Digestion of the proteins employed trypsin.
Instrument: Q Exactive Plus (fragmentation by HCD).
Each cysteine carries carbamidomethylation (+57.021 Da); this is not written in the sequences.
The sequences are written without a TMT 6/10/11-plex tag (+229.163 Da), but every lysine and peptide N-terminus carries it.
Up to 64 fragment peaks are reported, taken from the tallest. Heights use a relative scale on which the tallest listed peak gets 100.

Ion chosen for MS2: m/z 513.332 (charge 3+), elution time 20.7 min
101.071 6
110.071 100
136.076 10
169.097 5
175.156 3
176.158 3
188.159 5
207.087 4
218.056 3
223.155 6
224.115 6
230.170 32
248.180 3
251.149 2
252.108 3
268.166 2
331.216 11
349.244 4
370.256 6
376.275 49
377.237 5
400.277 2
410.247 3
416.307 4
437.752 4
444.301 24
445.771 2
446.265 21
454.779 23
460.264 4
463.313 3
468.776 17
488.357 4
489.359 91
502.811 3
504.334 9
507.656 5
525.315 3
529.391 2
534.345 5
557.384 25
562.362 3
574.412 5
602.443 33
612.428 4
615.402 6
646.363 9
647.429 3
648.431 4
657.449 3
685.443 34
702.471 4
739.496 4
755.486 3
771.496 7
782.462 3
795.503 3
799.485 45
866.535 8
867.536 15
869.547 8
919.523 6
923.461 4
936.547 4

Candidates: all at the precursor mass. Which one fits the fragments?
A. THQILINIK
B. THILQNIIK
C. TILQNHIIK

Choose C, TILQNHIIK. Matched b and y ions stand at 4 for A, 7 for B and 13 for C.

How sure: 0.99
Peak identities:
- Imm-Q, 101.071
- Imm-H, 110.071
- int(HI-CO), 223.155
- int(NH-CO), 224.115
- tag ion, 230.170
- int(HI), 251.149
- int(NH), 252.108
- b(1), 331.216
- y(4)++, 370.256
- y(1), 376.275
- a(2), 416.307
- b(2), 444.301
- b(6)-NH3++, 460.264
- b(6)++, 468.776
- y(2), 489.359
- precursor-NH3+++, 507.656
- b(7)++, 525.315
- a(3), 529.391
- b(3), 557.384
- y(3), 602.443
- a(4), 657.449
- b(4), 685.443
- y(4), 739.496
- a(5), 771.496
- b(5)-NH3, 782.462
- b(5), 799.485
- b(6)-NH3, 919.523
- b(6), 936.547